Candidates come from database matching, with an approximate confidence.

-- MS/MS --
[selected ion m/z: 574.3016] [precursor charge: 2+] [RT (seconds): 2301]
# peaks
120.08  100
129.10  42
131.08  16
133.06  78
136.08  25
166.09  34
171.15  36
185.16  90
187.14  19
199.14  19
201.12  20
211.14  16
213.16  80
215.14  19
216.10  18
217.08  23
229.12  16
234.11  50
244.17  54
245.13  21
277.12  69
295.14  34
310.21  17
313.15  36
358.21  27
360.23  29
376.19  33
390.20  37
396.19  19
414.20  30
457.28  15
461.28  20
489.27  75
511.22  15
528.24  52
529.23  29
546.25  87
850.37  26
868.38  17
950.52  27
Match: IVFEIPSQTN (0.99)
Molecular formula: C52H82N12O17; Precursor mass error: -3.0 ppm; Explained intensity: 67%; Bond coverage: 6 of 9; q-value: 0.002; Measured neutral mass: 1146.589 Da
Fragment assignments: immonium F 120.08 | a2 185.16 | y5 546.25 | b2 213.16 | y1 133.06 | b4 489.27 | int. FE 277.12 | y5-18 528.24 | y2 234.11 | int. FEI 390.20 | int. PSQ 313.15 | int. PSQ-18 295.14 | int. VFE 376.19 | int. PSQT 414.20 | y5-17 529.23 | b3 360.23 | y2-17 217.08 | a4 461.28 | y2-18 216.10 | int. IP 211.14

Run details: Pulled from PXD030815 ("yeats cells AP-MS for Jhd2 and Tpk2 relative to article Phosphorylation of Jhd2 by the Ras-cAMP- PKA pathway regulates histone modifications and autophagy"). The sample comes from Saccharomyces cerevisiae. Proteins were subjected to digestion with trypsin. The instrument in this experiment was Q Exactive HF; ions were fragmented by HCD.